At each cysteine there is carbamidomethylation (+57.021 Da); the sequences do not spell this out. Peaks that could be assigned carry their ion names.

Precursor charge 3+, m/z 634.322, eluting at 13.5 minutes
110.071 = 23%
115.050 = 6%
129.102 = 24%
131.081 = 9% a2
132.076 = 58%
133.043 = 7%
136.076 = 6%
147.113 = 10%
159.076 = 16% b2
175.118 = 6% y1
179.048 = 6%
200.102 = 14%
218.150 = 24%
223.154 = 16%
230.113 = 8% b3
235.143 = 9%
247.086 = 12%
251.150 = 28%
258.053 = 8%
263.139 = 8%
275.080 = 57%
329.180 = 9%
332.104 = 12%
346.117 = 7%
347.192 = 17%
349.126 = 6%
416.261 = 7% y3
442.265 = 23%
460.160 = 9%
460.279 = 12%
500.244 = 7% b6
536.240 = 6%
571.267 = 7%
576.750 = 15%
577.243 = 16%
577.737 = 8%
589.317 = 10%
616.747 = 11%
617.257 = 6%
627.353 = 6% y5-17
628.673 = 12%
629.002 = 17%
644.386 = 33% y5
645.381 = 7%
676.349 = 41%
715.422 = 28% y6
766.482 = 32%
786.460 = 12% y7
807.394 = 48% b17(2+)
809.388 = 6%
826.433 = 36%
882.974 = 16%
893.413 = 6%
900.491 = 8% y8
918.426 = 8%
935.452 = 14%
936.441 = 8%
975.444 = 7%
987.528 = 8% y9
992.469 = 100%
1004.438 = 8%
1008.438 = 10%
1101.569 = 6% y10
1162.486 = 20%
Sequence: SAAQAAAQTNSNAAGK[Carbamyl]QLR [0.90]
Modified residues: carbamylation on K16; Explained intensity: 19%; Bonds covered: 12 of 18; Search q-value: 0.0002; Source protein: SERPINE1 mRNA-binding protein 1 (SERBP1, Q8NC51)

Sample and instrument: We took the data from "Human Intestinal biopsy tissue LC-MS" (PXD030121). Organism(s): Homo sapiens. Sample conditions: material: colon biopsy tissue; clinical group: severe ulcerative colitis; treatment: none (no infliximab history). Proteins were digested with trypsin. Fragmentation was carried out by HCD, with Orbitrap Exploris 480 as the instrument.